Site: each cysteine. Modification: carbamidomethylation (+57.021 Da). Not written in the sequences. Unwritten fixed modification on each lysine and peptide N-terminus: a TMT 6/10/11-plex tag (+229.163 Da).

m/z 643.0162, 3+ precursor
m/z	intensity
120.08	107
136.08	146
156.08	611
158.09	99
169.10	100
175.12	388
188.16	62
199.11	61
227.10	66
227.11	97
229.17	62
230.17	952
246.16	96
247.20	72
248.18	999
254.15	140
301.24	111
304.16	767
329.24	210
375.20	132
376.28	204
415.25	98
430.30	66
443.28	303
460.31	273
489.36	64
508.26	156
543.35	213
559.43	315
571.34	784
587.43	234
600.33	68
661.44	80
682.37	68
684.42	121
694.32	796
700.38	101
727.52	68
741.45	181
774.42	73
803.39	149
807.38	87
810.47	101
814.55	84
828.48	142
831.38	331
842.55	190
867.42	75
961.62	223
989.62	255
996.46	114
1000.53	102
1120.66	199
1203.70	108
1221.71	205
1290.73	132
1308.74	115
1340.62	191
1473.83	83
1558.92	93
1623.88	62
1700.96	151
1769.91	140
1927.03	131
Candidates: {"KPASFMTSISDER": "very strong"}
PTMs: only the fixed ones
Calculated mass: 1926.0286 Da
Precursor error: -1.0 ppm
Backbone bonds with an ion: 8 of 12
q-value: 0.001
Assignments: 120.08 -> imm. F, 158.09 -> y1-NH3, 175.12 -> y1, 230.17 -> whole tag, 304.16 -> y2, 559.43 -> a1, 587.43 -> b1, 727.52 -> a3, 807.38 -> y7, 814.55 -> a4, 842.55 -> b4, 961.62 -> a5, 989.62 -> b5, 1120.66 -> b6, 1203.70 -> b7-H2O, 1221.71 -> b7, 1290.73 -> b8-H2O, 1308.74 -> b8, 1340.62 -> y12, 1623.88 -> b11, 1927.03 -> p

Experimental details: Experimental condition: organism: Eulimnogammarus cyaneus; material: whole body; mixed conditions: heat shock (24.6 °C, 24 h), control 6 °C before and after exposition, pooled reference. Protein cleavage by trypsin. Which instrument? Q Exactive. Where isotope peaks gave a fragment's charge, it was converted to its singly charged m/z.